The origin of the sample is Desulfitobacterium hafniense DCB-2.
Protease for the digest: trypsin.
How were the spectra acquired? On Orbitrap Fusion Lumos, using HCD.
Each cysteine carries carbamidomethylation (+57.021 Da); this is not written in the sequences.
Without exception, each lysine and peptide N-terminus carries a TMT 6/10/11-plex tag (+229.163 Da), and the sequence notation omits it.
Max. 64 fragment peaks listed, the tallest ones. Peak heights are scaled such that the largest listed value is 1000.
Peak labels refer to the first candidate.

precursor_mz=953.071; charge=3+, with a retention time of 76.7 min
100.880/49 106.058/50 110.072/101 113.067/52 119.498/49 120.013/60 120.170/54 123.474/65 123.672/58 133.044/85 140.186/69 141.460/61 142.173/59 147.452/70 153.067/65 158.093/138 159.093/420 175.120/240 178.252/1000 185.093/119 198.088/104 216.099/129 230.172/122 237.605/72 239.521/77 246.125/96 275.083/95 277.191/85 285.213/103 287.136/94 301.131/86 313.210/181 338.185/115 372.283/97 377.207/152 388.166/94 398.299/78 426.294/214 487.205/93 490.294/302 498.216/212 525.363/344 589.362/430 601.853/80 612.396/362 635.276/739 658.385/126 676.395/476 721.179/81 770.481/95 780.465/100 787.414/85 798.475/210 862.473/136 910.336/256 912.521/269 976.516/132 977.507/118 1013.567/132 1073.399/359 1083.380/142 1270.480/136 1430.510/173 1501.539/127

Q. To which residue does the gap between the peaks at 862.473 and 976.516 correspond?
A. Gap 114.043: asparagine (N), residue mass 114.043.

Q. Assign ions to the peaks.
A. y1 +R (175.120), y2 +Y (338.185), y3 +C (498.216), y4 +H (635.276), y6 +CD (910.336), y7 +Y (1073.399), b1 +M(ox) (377.207), b2 +I (490.294), b3 +V (589.362), b4 +S (676.395), b5 +W (862.473), b6 +N (976.516), y1-NH3 (158.093), y9-CH4SO (1270.480), y10-CH4SO (1430.510), b2-CH4SO (426.294), b3-CH4SO (525.363), b4-CH4SO (612.396), b4-H2O (658.385), b5-CH4SO (798.475), b6-CH4SO (912.521), b7-CH4SO (1013.567), internal NT-H2O (198.088), internal NT (216.099), internal CN (275.083), internal TNA (287.136), internal WN (301.131), internal SWN (388.166), immonium H (110.072), immonium C(cam) (133.044), immonium W (159.093), tag ion (230.172)

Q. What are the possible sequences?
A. M(ox)IVSWNTTNACNM(ox)YCDHCYR
Certainty: confident, 99%

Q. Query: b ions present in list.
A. b1, b2, b3, b4, b5 and b6.

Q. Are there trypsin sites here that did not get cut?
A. There are none.